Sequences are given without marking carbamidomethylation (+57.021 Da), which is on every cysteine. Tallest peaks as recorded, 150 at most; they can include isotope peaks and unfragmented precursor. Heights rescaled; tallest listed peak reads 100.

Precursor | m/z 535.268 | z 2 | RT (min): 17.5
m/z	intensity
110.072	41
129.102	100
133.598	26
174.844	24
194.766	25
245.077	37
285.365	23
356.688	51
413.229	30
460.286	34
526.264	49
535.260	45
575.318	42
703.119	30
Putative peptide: EDIHDKNAK (confidence 0.99)
Mods: none | Calculated mass: 1068.5200 Da | Intensity explained: 69% | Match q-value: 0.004 | Organism: Homo sapiens
Peak labels:
110.072	immonium H
129.102	y1-H2O
245.077	b2
356.688	y6^2
413.229	y7^2
460.286	y4
526.264	parent-H2O^2
575.318	y5

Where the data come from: In terms of species, the sample is from Homo sapiens. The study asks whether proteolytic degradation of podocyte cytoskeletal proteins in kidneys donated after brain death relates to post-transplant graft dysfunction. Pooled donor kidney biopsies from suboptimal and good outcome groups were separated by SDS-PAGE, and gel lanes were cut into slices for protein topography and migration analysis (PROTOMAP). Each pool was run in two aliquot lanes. Recorded for this sample: run type: fraction series; material: kidney cortex biopsy, pooled; fraction: gel slice 19. Proteolytic enzyme: trypsin. Spectra from Q Exactive HF.